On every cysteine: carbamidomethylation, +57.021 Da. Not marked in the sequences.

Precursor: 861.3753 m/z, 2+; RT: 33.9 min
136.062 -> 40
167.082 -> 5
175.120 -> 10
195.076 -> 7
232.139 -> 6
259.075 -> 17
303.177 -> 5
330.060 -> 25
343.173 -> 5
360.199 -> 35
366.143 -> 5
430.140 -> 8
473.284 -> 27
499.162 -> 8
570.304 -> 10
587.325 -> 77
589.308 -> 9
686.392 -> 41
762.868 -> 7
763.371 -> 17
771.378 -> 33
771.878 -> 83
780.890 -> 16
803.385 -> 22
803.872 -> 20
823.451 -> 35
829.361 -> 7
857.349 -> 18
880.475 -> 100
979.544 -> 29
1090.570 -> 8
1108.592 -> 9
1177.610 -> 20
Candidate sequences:
1. QM(+15.99)GNS(+79.97)EVGHVNLGAGR [0.99]
PTMs: oxidation on M2 and phosphorylation on S5
Molecular formula: C65H109N24O27PS
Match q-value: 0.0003
Stretches of unproven order: Q1-S5
Ions assigned: {"y1": 175.12, "y2": 232.14, "b2-NH3": 259.08, "y3": 303.18, "y4-NH3": 343.17, "y4": 360.20, "b4-NH3": 430.14, "y5": 473.28, "y6-NH3": 570.30, "y6": 587.33, "y12-H3PO4^2+": 589.31, "y7": 686.39, "y8": 823.45, "y9": 880.48, "y10": 979.54, "y11-H2O": 1090.57, "y11": 1108.59, "y12-H3PO4": 1177.61}

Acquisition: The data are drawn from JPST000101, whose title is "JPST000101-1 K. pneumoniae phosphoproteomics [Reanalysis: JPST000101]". Source species: Klebsiella pneumoniae. Sample conditions: extract: phosphopeptide enrichment. Proteins were cut into peptides with trypsin. For these measurements the instrument was TripleTOF 5600.